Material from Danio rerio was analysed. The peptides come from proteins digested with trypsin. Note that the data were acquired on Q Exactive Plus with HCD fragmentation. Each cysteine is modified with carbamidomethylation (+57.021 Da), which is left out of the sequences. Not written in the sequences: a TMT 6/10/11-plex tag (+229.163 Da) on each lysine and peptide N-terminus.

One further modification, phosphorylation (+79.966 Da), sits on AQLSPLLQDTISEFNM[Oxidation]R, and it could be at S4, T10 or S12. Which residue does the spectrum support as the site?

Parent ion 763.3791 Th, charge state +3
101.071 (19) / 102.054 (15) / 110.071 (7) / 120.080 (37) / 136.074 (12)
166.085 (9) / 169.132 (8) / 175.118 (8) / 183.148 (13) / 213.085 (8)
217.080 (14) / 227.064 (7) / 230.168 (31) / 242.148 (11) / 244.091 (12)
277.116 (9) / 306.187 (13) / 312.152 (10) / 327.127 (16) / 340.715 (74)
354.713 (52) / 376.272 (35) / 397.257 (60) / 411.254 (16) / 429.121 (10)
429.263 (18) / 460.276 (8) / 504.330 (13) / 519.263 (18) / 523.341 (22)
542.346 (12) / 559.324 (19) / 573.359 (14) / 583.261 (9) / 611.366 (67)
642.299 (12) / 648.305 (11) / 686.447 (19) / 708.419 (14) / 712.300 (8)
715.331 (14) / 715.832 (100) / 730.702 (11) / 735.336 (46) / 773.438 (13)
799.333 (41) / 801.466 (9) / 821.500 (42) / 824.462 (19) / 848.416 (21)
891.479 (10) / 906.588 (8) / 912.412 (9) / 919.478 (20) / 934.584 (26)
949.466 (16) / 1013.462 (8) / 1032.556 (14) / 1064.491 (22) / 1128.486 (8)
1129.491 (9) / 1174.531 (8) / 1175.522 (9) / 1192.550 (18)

Position of the modification: S4. Written out: AQLS[Phospho]PLLQDTISEFNM[Oxidation]R. The modification must be on S4, not on T10, to fit b6+ at 919.478, y8+ at 1013.462 and b7+ at 1032.556. The observation of y6+ at 799.333, b6+ at 919.478 and b7+ at 1032.556 is consistent with S4 and inconsistent with S12.

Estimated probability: 99%
Assignments: Imm-Q (101.07), Imm-E (102.05), Imm-F (120.08), y1+ (175.12), tag ion (230.17), b2-H2O+ (411.25), b2+ (429.26), y4-CH4SO+ (519.26), b3+ (542.35), y4+ (583.26), b4-H3PO4+ (611.37), y5-CH4SO+ (648.31), b5-H3PO4+ (708.42), y5+ (712.30), y6-CH4SO+ (735.34), y6+ (799.33), b6-H3PO4+ (821.50), y7-CH4SO+ (848.42), a6+ (891.48), y7+ (912.41), b6+ (919.48), b7-H3PO4+ (934.58), y8-CH4SO+ (949.47), y8+ (1013.46), b7+ (1032.56), y9-CH4SO+ (1064.49), y9+ (1128.49), y9+ isotope (1129.49), y10-CH4SO+ (1192.55)